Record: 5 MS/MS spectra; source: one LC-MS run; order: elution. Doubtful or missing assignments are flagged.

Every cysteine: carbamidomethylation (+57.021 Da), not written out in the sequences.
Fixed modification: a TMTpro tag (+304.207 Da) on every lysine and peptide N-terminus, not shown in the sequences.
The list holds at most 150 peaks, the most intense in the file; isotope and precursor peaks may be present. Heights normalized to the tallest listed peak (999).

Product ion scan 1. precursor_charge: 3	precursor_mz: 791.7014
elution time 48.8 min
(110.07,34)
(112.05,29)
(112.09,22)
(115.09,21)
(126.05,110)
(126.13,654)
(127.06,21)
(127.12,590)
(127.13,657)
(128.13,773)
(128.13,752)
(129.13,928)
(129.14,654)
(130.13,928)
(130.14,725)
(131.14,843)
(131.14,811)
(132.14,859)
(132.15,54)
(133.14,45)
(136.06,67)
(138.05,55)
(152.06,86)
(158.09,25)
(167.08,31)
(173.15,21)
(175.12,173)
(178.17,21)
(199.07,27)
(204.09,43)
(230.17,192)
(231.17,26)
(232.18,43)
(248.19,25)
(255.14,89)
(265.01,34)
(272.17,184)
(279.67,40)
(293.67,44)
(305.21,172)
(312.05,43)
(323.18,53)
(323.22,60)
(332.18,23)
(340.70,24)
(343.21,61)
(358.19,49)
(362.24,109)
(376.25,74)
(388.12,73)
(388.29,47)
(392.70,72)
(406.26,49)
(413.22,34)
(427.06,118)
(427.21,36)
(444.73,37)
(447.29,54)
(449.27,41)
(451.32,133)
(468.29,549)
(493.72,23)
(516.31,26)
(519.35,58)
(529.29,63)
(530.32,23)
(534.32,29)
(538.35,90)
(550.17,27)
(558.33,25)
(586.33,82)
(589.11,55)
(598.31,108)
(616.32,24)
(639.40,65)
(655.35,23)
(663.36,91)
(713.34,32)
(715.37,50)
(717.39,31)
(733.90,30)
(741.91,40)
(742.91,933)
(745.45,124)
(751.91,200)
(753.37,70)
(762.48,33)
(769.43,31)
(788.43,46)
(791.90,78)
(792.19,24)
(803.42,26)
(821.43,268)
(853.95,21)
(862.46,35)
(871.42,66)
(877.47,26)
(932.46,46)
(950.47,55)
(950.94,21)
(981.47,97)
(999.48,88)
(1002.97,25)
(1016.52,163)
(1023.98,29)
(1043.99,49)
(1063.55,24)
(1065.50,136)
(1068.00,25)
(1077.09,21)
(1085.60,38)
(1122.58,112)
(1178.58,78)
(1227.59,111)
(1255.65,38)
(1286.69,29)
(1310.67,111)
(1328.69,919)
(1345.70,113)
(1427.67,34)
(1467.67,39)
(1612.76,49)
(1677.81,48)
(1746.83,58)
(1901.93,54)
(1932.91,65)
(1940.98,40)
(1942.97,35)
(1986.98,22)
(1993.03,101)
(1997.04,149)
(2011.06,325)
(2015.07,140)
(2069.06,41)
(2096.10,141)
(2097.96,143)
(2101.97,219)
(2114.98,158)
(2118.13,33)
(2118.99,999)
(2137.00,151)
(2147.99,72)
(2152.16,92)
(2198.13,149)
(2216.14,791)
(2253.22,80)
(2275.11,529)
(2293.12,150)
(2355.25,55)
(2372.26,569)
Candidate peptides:
* AASEQAAANSNSRDS[Phospho]WAPR (0.85)
* something else (0.15)
Stretches of unproven order: Q5-A6, A7-D14
Annotated peaks: 175.12 y1; 272.17 y2; 343.21 y3; 529.29 y4; 376.25 b1; 447.29 b2; 534.32 b3; 663.36 b4; 862.46 b6; 1677.81 b14; 158.09 y1-NH3; 255.14 y2-NH3; 598.31 y5-H3PO4; 713.34 y6-H3PO4; 1612.76 y15-H3PO4; 516.31 b3-H2O; 1746.83 b15-H3PO4; 1932.91 b16-H3PO4; 112.09 imm. R-NH3; 305.21 whole tag; 126.13 reporter ion; 127.12 reporter ion; 127.13 reporter ion; 128.13 reporter ion; 128.13 reporter ion; 129.13 reporter ion; 129.14 reporter ion; 130.13 reporter ion; 130.14 reporter ion; 131.14 reporter ion; 131.14 reporter ion; 132.14 reporter ion; 132.15 reporter ion; 133.14 reporter ion

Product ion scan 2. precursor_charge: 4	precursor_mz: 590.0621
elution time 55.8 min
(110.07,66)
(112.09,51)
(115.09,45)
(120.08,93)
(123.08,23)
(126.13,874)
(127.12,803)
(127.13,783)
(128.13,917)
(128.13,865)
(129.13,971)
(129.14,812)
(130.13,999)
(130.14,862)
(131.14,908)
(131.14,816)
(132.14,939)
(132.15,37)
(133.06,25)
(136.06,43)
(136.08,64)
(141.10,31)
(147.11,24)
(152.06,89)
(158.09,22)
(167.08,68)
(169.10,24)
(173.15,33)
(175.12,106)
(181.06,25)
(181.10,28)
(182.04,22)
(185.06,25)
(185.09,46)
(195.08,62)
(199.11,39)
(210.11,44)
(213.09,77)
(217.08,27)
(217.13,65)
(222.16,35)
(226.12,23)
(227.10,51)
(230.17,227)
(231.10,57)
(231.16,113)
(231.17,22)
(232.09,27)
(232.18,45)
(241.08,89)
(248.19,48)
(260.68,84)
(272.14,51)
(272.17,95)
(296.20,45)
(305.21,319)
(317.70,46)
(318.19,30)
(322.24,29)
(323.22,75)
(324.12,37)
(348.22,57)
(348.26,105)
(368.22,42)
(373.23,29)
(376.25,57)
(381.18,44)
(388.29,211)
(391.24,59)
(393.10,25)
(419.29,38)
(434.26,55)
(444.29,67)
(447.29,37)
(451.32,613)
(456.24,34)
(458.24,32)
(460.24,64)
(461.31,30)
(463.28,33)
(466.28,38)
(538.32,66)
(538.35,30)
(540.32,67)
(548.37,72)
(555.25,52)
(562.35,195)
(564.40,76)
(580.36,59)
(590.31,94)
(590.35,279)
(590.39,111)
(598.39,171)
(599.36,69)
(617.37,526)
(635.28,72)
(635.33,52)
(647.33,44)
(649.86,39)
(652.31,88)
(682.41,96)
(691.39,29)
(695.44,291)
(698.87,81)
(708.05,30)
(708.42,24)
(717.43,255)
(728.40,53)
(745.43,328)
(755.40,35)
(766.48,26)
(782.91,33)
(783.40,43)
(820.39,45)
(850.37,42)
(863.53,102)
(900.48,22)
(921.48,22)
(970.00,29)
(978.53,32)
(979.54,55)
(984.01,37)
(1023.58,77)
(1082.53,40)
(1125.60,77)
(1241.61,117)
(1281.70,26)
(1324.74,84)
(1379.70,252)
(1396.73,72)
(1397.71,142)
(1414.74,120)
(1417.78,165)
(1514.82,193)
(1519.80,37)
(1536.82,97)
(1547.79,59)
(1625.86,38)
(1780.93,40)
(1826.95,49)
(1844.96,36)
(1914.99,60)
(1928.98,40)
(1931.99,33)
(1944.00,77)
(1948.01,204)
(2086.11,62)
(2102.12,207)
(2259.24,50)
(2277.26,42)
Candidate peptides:
* RSS[Phospho]QPPADRDPAPFK (0.70)
* RS[Phospho]SQPPADRDPAPFK (0.25)
The fragments leave the site open.
Annotated peaks for the leading candidate: 451.32 y1; 598.39 y2; 695.44 y3; 348.22 y3++; 766.48 y4; 863.53 y5; 1417.78 y10; 1514.82 y11; 231.16 b1++; 1625.86 y12-NH3; 617.37 b3-H3PO4; 745.43 b4-H3PO4; 1125.60 b8-H3PO4; 1281.70 b9-H3PO4; 1396.73 b10-H3PO4; 698.87 b10-H3PO4++; 782.91 b12-H3PO4++; 381.18 int PPAD; 555.25 int PADRD; 652.31 int PPADRD; 112.09 imm. R-NH3; 120.08 imm. F; 305.21 whole tag; 126.13 reporter ion; 127.12 reporter ion; 127.13 reporter ion; 128.13 reporter ion; 128.13 reporter ion; 129.13 reporter ion; 129.14 reporter ion; 130.13 reporter ion; 130.14 reporter ion; 131.14 reporter ion; 131.14 reporter ion; 132.14 reporter ion; 132.15 reporter ion

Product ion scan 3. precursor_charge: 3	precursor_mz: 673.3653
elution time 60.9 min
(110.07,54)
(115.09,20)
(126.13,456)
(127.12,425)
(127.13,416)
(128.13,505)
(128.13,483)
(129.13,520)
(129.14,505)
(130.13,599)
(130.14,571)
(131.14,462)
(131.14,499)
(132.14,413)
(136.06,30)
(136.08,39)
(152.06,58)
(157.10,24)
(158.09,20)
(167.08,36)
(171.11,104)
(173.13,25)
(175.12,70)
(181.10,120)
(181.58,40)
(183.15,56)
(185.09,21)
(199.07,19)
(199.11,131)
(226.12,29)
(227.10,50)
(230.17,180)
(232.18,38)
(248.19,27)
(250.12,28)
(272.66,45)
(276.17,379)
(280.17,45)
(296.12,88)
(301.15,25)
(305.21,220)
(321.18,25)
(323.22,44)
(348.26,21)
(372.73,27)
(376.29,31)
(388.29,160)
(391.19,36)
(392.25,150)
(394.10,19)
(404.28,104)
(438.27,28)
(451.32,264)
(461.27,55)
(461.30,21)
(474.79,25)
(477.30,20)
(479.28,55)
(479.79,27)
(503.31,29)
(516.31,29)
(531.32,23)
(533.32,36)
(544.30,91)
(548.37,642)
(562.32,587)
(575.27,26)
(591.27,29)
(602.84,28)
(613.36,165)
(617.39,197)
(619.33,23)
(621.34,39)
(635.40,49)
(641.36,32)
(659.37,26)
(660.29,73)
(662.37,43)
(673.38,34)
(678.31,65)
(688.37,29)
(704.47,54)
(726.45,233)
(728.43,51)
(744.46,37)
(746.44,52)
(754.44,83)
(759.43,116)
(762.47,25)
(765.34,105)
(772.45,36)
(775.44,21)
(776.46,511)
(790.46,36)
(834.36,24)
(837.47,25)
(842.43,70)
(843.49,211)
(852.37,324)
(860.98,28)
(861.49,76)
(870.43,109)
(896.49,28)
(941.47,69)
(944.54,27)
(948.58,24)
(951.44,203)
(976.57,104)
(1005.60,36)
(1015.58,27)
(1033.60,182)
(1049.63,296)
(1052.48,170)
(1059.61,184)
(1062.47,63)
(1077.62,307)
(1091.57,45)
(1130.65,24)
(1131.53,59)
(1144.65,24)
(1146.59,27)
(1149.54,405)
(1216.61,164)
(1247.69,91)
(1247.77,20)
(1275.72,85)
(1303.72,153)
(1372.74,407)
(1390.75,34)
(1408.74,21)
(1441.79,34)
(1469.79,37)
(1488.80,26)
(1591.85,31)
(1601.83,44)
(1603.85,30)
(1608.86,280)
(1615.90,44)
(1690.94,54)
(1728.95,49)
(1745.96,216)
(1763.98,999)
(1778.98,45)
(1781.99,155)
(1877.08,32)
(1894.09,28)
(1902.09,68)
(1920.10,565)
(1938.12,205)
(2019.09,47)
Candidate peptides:
* SRLDVTTPES[Phospho]PK (0.99)
Stretches of unproven order: R2-D4, P8-E9
Annotated peaks: 451.32 y1; 548.37 y2; 941.47 y5; 392.25 b1; 776.46 b4; 438.27 b5++; 976.57 b6; 1077.62 b7; 1303.72 b9; 617.39 y3-H3PO4; 746.44 y4-H3PO4; 843.49 y5-H3PO4; 944.54 y6-H3PO4; 1144.65 y8-H3PO4; 531.32 b2-NH3; 759.43 b4-NH3; 479.79 b6-H2O++; 1059.61 b7-H2O; 1372.74 b10-H3PO4; 1469.79 b11-H3PO4; 948.58 a6; 1049.63 a7; 1275.72 a9; 394.10 int PES[Phospho]; 305.21 whole tag; 126.13 reporter ion; 127.12 reporter ion; 127.13 reporter ion; 128.13 reporter ion; 128.13 reporter ion; 129.13 reporter ion; 129.14 reporter ion; 130.13 reporter ion; 130.14 reporter ion; 131.14 reporter ion; 131.14 reporter ion; 132.14 reporter ion

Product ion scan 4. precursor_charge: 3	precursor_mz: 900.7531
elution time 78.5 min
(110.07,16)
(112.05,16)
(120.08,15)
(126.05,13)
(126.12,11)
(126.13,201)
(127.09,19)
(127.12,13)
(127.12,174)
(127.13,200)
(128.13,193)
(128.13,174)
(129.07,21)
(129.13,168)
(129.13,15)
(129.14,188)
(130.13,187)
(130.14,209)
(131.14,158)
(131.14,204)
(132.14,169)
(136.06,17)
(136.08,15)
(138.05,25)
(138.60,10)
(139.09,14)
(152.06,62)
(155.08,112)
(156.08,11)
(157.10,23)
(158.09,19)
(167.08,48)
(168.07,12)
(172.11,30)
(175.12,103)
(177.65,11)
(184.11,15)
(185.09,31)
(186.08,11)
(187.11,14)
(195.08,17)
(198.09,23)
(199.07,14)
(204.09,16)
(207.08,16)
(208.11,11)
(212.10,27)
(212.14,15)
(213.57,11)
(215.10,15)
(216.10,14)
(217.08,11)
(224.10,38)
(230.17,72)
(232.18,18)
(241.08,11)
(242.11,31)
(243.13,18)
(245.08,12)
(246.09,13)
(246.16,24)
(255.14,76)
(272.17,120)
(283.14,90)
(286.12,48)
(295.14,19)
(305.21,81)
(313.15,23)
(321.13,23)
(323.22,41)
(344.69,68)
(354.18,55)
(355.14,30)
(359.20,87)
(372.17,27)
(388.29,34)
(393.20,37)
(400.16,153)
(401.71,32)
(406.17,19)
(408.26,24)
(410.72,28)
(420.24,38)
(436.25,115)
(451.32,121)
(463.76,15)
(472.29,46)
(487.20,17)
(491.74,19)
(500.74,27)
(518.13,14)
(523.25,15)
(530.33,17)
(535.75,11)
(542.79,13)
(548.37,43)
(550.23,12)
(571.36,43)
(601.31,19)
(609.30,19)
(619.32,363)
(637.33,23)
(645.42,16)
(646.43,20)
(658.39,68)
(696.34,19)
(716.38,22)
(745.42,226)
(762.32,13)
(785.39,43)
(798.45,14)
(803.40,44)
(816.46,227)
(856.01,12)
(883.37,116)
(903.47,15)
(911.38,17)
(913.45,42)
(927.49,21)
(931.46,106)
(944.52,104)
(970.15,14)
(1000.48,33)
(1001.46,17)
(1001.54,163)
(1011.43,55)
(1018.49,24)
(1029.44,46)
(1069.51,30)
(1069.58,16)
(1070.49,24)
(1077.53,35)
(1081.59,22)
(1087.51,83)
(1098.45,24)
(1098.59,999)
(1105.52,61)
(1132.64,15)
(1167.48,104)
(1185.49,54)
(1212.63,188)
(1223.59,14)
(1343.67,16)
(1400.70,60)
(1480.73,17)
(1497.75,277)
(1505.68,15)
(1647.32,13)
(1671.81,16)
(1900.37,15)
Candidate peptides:
* MNS[Phospho]PSQSSPGMNPGQASSVLSPR (0.95)
Stretches of unproven order: N2-Q6
Annotated peaks: 175.12 y1; 272.17 y2; 359.20 y3; 472.29 y4; 571.36 y5; 658.39 y6; 745.42 y7; 816.46 y8; 944.52 y9; 1001.54 y10; 1098.59 y11; 1212.63 y12; 1343.67 y13; 1400.70 y14; 1497.75 y15; 1671.81 y17; 436.25 b1; 1029.44 b6; 158.09 y1-NH3; 255.14 y2-NH3; 798.45 y8-H2O; 927.49 y9-NH3; 463.76 y9-H2O++; 1480.73 y15-NH3; 619.32 b3-H3PO4; 716.38 b4-H3PO4; 803.40 b5-H3PO4; 883.37 b5-H2O; 931.46 b6-H3PO4; 1011.43 b6-H2O; 1018.49 b7-H3PO4; 1098.45 b7-H2O; 1105.52 b8-H3PO4; 1185.49 b8-H2O; 408.26 a1; 127.09 int PG-CO; 155.08 int PG; 157.10 int PS-CO; 167.08 int PS-H2O; 184.11 int NP-CO; 185.09 int PS; 187.11 int SV; 198.09 int SQ-H2O; 212.10 int NP; 216.10 int SQ; 224.10 int SPG-H2O; 242.11 int SPG; 246.09 int MN; 283.14 int PGQ; 286.12 int PGM; 295.14 int PSQ-H2O; 313.15 int PSQ; 354.18 int PGQA; 400.16 int PGMN; 305.21 whole tag; 126.12 reporter ion; 126.13 reporter ion; 127.12 reporter ion; 127.12 reporter ion; 127.13 reporter ion; 128.13 reporter ion; 128.13 reporter ion; 129.13 reporter ion; 129.13 reporter ion; 129.14 reporter ion; 130.13 reporter ion; 130.14 reporter ion; 131.14 reporter ion; 131.14 reporter ion; 132.14 reporter ion; 156.08 int PG 13C

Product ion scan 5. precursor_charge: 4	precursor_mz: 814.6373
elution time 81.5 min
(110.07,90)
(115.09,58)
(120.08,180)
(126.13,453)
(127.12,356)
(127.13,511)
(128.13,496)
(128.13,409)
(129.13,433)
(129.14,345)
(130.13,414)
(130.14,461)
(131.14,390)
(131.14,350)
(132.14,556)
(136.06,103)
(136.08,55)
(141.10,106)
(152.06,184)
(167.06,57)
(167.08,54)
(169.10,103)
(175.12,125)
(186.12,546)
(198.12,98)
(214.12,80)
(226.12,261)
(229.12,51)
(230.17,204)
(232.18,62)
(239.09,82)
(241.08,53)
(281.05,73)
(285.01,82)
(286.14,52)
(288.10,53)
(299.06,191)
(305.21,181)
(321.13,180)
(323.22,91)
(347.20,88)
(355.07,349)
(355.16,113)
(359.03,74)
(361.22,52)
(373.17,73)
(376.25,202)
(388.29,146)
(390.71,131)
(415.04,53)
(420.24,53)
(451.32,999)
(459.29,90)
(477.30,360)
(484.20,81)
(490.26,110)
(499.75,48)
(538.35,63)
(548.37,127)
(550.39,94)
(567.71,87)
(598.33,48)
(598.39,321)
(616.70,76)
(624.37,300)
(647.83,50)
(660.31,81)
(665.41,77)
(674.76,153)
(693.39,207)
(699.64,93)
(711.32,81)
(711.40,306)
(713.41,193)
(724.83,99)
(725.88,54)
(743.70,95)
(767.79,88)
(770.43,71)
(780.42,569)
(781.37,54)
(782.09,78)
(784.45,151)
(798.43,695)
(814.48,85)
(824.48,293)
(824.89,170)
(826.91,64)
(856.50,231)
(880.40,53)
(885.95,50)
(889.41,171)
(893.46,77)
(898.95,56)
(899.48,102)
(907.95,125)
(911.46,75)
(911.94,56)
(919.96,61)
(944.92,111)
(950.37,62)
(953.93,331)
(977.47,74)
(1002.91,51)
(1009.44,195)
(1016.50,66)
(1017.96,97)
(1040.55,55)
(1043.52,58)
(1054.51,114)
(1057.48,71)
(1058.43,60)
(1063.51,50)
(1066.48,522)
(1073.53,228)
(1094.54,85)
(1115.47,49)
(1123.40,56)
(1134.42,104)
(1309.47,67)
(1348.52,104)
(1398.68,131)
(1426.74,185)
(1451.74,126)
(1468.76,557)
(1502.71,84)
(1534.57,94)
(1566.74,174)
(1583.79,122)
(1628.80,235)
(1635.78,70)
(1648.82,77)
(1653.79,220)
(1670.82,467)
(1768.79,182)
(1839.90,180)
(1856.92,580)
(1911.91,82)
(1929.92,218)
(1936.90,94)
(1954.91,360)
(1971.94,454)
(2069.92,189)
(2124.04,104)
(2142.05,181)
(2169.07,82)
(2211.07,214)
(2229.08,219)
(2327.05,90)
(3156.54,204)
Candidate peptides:
* ATFSSMSGLDSVSDSGEGRGS[Phospho]PLREVSR (0.75)
* ATFSSMSGLDSVSDS[Phospho]GEGRGSPLREVSR (0.20)
The fragments leave the site open.
Annotated peaks for the leading candidate: 175.12 y1; 361.22 y3; 490.26 y4; 856.50 y7; 1566.74 y14; 1768.79 y16; 2069.92 y19; 2327.05 y22; 376.25 b1; 477.30 b2; 624.37 b3; 711.40 b4; 798.43 b5; 1016.50 b7; 1073.53 b8; 420.24 y7-NH3++; 598.33 y11-H3PO4++; 1468.76 y14-H3PO4; 1583.79 y15-H3PO4; 1670.82 y16-H3PO4; 1856.92 y18-H3PO4; 1936.90 y18-H2O; 1971.94 y19-H3PO4; 2142.05 y21-H3PO4; 2229.08 y22-H3PO4; 459.29 b2-H2O; 693.39 b4-H2O; 780.42 b5-H2O; 911.46 b6-H2O; 770.43 a5; 286.14 int GLD; 373.17 int SGLD; 120.08 imm. F; 305.21 whole tag; 126.13 reporter ion; 127.12 reporter ion; 127.13 reporter ion; 128.13 reporter ion; 128.13 reporter ion; 129.13 reporter ion; 129.14 reporter ion; 130.13 reporter ion; 130.14 reporter ion; 131.14 reporter ion; 131.14 reporter ion; 132.14 reporter ion

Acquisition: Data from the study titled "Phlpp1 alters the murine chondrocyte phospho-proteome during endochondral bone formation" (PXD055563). This sample is of Mus musculus origin. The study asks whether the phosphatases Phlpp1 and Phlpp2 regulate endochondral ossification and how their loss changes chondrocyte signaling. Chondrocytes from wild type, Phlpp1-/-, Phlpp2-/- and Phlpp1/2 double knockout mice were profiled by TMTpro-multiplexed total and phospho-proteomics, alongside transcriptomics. Recorded for this sample: material: chondrocytes; extract: phosphopeptide enriched (Fe-NTA); fraction: 09. Peptides were generated by digestion with trypsin. Analysis was carried out on Orbitrap Fusion Lumos.